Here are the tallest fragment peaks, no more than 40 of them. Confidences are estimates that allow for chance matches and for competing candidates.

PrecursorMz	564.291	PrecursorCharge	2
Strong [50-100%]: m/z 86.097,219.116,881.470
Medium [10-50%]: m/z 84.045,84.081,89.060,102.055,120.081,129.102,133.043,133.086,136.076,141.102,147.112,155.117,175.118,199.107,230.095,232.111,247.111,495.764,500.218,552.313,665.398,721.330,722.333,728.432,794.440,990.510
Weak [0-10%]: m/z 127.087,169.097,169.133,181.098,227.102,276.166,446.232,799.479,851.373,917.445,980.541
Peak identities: {"y1": 175.12, "y2": 276.17, "y4": 552.31, "y5": 665.40, "y6": 794.44, "y7": 881.47, "y8": 980.54, "b2": 247.11, "a2": 219.12, "Imm-E-18": 84.05, "Imm-L/I": 86.10, "Imm-E": 102.06, "Imm-Y": 136.08}
Top hit: M(ox)VSEIYLTR
P(correct): 0.99
Monoisotopic mass: 1126.5692 Da
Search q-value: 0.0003

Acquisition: Origin (species): Mus musculus. The sample: medium: heavy lysine (13C6-lysine) diet. Proteins were cut into peptides with trypsin. Spectra were recorded on Q Exactive using HCD fragmentation.